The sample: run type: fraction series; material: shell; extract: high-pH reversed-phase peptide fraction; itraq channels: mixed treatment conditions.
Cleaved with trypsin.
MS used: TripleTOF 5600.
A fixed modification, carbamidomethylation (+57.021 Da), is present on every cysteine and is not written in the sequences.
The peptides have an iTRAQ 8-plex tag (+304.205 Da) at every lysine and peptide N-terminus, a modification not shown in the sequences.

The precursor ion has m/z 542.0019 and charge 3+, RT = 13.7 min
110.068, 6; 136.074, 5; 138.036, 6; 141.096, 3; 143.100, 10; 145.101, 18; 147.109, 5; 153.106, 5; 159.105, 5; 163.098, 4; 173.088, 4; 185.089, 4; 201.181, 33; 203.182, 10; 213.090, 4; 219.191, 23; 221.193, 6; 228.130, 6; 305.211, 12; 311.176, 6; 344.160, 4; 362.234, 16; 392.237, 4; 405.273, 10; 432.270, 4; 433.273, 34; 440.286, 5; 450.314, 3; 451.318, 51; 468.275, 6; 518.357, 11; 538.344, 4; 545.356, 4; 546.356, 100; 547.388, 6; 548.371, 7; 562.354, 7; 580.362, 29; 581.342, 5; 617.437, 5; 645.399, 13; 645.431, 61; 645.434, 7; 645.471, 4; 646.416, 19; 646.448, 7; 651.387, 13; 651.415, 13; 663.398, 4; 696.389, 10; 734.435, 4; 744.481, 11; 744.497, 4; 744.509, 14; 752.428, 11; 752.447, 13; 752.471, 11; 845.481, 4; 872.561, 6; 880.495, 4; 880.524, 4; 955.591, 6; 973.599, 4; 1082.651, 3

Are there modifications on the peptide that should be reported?
Modifications to report: none.

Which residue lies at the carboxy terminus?
K, lysine.

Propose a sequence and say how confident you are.
GALVVQTAEK - very strong

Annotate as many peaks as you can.
y1+: 451.318
y2+: 580.362
y4+: 752.447
b1+: 362.234
b2+: 433.273
b3+: 546.356
b4+: 645.431
b5+: 744.497
b6+: 872.561
b7+: 973.599
y2-H2O+: 562.354
y4-H2O+: 734.435
b7-H2O+: 955.591
a2+: 405.273
a3+: 518.357
internal-LVVQ: 440.286
tag ion: 305.211